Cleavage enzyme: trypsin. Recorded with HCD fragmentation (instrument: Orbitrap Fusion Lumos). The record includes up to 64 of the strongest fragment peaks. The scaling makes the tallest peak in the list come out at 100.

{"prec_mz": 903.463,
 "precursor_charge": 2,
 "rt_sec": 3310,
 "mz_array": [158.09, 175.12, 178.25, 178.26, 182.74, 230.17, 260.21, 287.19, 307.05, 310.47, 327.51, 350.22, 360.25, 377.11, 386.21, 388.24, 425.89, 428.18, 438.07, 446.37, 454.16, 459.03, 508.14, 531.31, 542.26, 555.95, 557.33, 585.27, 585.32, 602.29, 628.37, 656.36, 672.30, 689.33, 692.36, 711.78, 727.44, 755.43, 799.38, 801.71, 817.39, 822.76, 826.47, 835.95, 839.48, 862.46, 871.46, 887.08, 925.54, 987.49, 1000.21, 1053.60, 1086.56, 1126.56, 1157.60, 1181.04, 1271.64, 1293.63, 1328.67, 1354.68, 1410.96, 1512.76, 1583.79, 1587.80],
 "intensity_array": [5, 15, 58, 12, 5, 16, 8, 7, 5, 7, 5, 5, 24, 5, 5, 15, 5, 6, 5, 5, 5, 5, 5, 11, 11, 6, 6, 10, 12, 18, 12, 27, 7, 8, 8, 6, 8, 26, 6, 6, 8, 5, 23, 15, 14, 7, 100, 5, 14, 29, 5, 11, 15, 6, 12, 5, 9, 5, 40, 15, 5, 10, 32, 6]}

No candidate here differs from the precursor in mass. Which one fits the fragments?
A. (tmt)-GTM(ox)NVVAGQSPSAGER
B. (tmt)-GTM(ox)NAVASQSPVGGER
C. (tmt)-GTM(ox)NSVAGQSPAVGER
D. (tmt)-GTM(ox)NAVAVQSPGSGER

Best fit: D
Ion matches (b and y): 5 for A, 7 for B, 5 for C and 10 for D.

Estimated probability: 99%
Explained peaks: y1-NH3+ (158.09) | y1+ (175.12) | intact tag (230.17) | b1+ (287.19) | a2+ (360.25) | internal-AVQS (386.21) | b2+ (388.24) | internal-PGSGE (428.18) | y6-NH3+ (585.27) | b4-CH4SO+ (585.32) | y6+ (602.29) | b5-CH4SO+ (656.36) | y7-NH3+ (672.30) | y7+ (689.33) | b6-CH4SO+ (755.43) | y8-H2O+ (799.38) | y8+ (817.39) | b7-CH4SO+ (826.47) | parent-CH4SO++ (871.46) | b8-CH4SO+ (925.54) | y10+ (987.49) | b9-CH4SO+ (1053.60) | y11+ (1086.56) | y12+ (1157.60) | y13+ (1271.64) | y14-CH4SO+ (1354.68)